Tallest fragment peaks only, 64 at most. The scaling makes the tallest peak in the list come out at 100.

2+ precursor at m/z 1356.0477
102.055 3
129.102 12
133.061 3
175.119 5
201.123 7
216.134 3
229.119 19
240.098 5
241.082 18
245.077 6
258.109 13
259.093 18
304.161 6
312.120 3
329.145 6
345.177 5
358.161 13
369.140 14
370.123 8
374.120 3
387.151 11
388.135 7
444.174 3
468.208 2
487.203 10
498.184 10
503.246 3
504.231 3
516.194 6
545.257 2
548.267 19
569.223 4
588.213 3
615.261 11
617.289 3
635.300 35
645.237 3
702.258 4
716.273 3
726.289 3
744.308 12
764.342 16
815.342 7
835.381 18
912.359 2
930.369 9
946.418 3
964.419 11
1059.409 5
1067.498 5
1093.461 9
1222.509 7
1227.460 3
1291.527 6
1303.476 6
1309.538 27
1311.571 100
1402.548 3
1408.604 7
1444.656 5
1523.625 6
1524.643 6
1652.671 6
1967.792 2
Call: VEEEQEADEEDVSEEEAESKEGTN (high, 99%)
Mass error: +2.6 ppm
Intensity explained: 70%
Bonds covered: 19 of 23
Protein match: Thioredoxin-related transmembrane protein 1 (TMX1, Q9H3N1)
Protein positions: 235-258
Organism: Homo sapiens
Measured neutral mass: 2710.081 Da
Annotation:
102.055 3 E immonium
129.102 12 unknown
133.061 3 y1
175.119 5 unknown
201.123 7 a2
216.134 3 SK internal
229.119 19 b2
240.098 5 EQ-H2O internal
241.082 18 EE-H2O internal
245.077 6 DE internal
258.109 13 EQ internal
259.093 18 EE internal
304.161 6 unknown
312.120 3 unknown
329.145 6 QEA internal
345.177 5 ESK internal
358.161 13 b3
369.140 14 EEQ-H2O internal
370.123 8 EEE-H2O internal
374.120 3 DEE internal
387.151 11 EEQ internal
388.135 7 EEE internal
444.174 3 QEAD internal
468.208 2 unknown
487.203 10 b4
498.184 10 unknown
503.246 3 unknown
504.231 3 unknown
516.194 6 EEEQ internal
545.257 2 unknown
548.267 19 y5
569.223 4 unknown
588.213 3 unknown
615.261 11 b5
617.289 3 y6-H2O
635.300 35 y6
645.237 3 unknown
702.258 4 unknown
716.273 3 unknown
726.289 3 b6-H2O
744.308 12 b6
764.342 16 y7
815.342 7 b7
835.381 18 y8
912.359 2 b8-H2O
930.369 9 b8
946.418 3 y9-H2O
964.419 11 y9
1059.409 5 b9
1067.498 5 unknown
1093.461 9 y10
1222.509 7 y11
1227.460 3 unknown
1291.527 6 y12-H2O
1303.476 6 b11
1309.538 27 y12
1311.571 100 unknown
1402.548 3 b12
1408.604 7 y13
1444.656 5 unknown
1523.625 6 y14
1524.643 6 unknown
1652.671 6 y15
1967.792 2 y18

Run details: The biological source of the sample is Homo sapiens. The sample: material: bladder tissue; method: LC-MS/MS, Q Exactive HF. Tandem mass spectra were obtained by HCD.